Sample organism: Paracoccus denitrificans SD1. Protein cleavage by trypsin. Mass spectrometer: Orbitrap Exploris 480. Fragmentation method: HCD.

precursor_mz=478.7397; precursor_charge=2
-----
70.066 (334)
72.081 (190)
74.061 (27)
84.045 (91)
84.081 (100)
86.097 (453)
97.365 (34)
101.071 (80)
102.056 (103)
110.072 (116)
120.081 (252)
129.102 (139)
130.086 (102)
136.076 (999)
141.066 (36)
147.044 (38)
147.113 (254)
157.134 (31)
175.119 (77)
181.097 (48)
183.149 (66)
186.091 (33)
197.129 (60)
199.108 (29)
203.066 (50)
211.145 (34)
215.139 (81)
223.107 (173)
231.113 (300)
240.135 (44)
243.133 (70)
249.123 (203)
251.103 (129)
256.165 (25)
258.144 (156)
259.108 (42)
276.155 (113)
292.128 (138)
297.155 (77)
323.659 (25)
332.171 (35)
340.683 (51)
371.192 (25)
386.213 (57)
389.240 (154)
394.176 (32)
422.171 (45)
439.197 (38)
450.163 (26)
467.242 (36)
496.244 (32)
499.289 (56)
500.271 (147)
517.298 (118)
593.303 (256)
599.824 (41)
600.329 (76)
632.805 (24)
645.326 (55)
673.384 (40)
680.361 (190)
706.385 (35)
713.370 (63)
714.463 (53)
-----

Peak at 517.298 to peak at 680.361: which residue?
Observed 163.063, residue mass 163.063, matched to tyrosine (Y).

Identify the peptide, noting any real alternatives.
  EFYQLEK (confident)

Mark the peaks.
147.11,y1 +K
276.16,y2 +E
389.24,y3 +L
517.30,y4 +Q
680.36,y5 +Y
340.68,y5²⁺
129.10,y1-H2O
130.09,y1-NH3
258.14,y2-H2O
499.29,y4-H2O
500.27,y4-NH3
332.17,y5-NH3²⁺
259.11,b2-H2O
422.17,b3-H2O
102.06,a1
249.12,a2
215.14,internal-LE-CO
243.13,internal-LE
292.13,internal-YQ
371.19,internal-QLE
439.20,internal-FYQ
84.05,immonium E-H2O
84.08,immonium K-NH3
86.10,immonium L/I
101.07,immonium Q
120.08,immonium F
136.08,immonium Y

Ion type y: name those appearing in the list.
y1, y2, y3, y4 and y5.

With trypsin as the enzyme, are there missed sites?
No missed sites.

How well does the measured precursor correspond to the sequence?
Compared with the calculated m/z (478.7398), the error amounts to -0.3 ppm.

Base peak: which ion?
Identity of m/z 136.076: immonium Y - the immonium ion of tyrosine.